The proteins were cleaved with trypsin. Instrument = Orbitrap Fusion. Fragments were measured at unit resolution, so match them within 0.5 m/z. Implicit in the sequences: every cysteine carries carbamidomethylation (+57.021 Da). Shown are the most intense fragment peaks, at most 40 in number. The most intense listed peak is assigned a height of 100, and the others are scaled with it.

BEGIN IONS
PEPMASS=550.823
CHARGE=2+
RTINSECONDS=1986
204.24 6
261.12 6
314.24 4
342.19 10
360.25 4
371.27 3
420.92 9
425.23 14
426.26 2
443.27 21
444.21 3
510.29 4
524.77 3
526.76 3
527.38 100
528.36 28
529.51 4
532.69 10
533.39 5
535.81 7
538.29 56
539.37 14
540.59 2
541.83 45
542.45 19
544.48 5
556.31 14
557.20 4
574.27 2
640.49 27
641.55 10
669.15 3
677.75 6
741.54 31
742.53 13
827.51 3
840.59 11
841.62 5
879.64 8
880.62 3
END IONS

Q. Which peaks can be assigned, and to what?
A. 527.38 = y5, 541.83 = precursor-H2O++, 741.54 = y7, 528.36 = y5 isotope, 640.49 = y6, 443.27 = b4-H2O, 556.31 = b5-H2O, 742.53 = y7 isotope, 840.59 = y8, 641.55 = y6 isotope, 342.19 = b3-H2O, 420.92 = y8++, 879.64 = b8-H2O, 204.24 = y2, 261.12 = b2, 841.62 = y8 isotope, 360.25 = b3, 510.29 = y5-NH3, 557.20 = b5-H2O isotope, 880.62 = b8-H2O isotope, 371.27 = y7++, 574.27 = b5

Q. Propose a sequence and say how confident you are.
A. EMVTLPLLGK
Estimated probability: 99%

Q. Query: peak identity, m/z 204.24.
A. At m/z 204.24 the ion is y2, which denotes the last 2 residues (GK), charge 1+.

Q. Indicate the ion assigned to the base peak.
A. m/z 527.38 is labelled y5, which refers to the last 5 residues (PLLGK), charge 1+.